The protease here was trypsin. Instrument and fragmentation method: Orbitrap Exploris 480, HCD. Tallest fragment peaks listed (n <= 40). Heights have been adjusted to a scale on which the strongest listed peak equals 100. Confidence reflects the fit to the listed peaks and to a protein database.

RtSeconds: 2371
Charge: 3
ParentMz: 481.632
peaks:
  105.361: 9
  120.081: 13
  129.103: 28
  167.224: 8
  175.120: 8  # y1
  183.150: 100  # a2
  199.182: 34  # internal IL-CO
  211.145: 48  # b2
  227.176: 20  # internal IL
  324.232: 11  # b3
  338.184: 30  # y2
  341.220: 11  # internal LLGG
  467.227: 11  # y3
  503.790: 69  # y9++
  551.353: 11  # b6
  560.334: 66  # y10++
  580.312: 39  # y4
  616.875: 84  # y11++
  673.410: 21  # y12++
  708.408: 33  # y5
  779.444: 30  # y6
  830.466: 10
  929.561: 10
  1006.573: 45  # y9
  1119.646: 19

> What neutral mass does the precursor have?
With 1.00728 as the proton mass, (m/z − 1.00728) × 3 = 1441.874 Da.

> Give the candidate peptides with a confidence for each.
PILLGGLAKLEYR
Conf.: high
Competing matches: none in contention

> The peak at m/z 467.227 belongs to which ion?
The peak at m/z 467.227 is y3: the last 3 residues (EYR), charge 1+.

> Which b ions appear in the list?
b2, b3 and b6.

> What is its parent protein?
Glutamine--fructose-6-phosphate aminotransferase [isomerizing] (glmS, A0A1M6E4Q7, Desulfofundulus thermosubterraneus), residues 15 to 27.